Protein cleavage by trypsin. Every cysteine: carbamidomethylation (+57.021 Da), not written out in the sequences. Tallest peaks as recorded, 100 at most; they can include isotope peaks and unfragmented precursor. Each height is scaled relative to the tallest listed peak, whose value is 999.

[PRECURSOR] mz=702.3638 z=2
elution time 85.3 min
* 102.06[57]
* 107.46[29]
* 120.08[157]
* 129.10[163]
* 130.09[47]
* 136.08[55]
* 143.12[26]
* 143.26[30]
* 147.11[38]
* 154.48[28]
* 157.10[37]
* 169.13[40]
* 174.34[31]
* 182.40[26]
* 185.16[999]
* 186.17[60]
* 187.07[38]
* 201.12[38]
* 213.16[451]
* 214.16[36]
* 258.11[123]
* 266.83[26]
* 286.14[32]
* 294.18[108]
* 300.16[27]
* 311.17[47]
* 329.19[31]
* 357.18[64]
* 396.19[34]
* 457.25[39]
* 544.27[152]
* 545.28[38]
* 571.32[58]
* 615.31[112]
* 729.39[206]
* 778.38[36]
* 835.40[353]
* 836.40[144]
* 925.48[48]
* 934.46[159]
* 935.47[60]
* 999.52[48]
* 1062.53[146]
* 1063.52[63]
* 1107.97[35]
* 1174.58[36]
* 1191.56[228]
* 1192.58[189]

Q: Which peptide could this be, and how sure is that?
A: IVEGAVGYASYFK (0.99)

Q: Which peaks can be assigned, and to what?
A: Imm-E = 102.06, Imm-F = 120.08, y1-H2O = 129.10, y1-NH3 = 130.09, Imm-Y = 136.08, y1 = 147.11, internal VG = 157.10, a2 = 185.16, a2 isotope = 186.17, internal EG = 187.07, b2 = 213.16, b2 isotope = 214.16, internal EGA = 258.11, internal VEG = 286.14, y2 = 294.18, internal VEGA = 357.18, y3 = 457.25, y4 = 544.27, y4 isotope = 545.28, y5 = 615.31, y6 = 778.38, y7 = 835.40, y7 isotope = 836.40, y8 = 934.46, y8 isotope = 935.47, y10 = 1062.53, y11 = 1191.56

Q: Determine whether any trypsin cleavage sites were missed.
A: None present.

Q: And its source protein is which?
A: HAD-IA family hydrolase (HGK51_02910, A0ABD7CCS7, Helicobacter pylori), residues 482 to 494; number of other genes with the same peptide: 27.

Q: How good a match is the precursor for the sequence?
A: The error is -0.2 ppm, given a calculated m/z of 702.3639.

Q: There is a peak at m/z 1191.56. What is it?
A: The peak at m/z 1191.56 belongs to y11, i.e. the last 11 residues (EGAVGYASYFK), charge 1+.